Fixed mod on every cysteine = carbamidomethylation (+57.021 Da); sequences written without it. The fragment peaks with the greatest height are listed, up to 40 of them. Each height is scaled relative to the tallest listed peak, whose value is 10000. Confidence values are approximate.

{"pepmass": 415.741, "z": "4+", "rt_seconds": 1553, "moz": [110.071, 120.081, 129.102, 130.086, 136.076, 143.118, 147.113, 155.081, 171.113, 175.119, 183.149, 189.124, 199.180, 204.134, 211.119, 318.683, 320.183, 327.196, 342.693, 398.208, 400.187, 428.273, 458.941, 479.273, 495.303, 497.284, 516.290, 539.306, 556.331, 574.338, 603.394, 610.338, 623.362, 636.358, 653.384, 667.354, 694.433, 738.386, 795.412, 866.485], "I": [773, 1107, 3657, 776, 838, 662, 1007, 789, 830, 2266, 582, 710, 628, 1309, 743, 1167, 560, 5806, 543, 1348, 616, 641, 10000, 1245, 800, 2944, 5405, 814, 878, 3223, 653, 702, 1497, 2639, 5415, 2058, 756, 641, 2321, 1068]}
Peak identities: y1 (175.119), y3 (428.273), y5 (556.331), y6 (653.384), y6++ (327.196), y11++ (574.338), y13+++ (458.941), y14+++ (497.284), y15+++ (516.290), b2 (171.113), b7 (667.354), y5-NH3 (539.306), y6-NH3 (636.358), y6-NH3++ (318.683), a2 (143.118), int(PG) (155.081), int(PGAPR) (479.273)
First choice: LGDARPGLQVPGAPRR
Match confidence: 98%
Mods: none
Molecular formula: C71H122N26O20
Calculated monoisotopic mass: 1658.9329 Da
Backbone bonds with an ion: 9 of 15
Stretches of unproven order: A4-R5, P6-G7, L8-V10, G12-A13, P14-R15

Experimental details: Sample conditions: run type: standard. Fragmented using HCD. Material: synthetic peptides.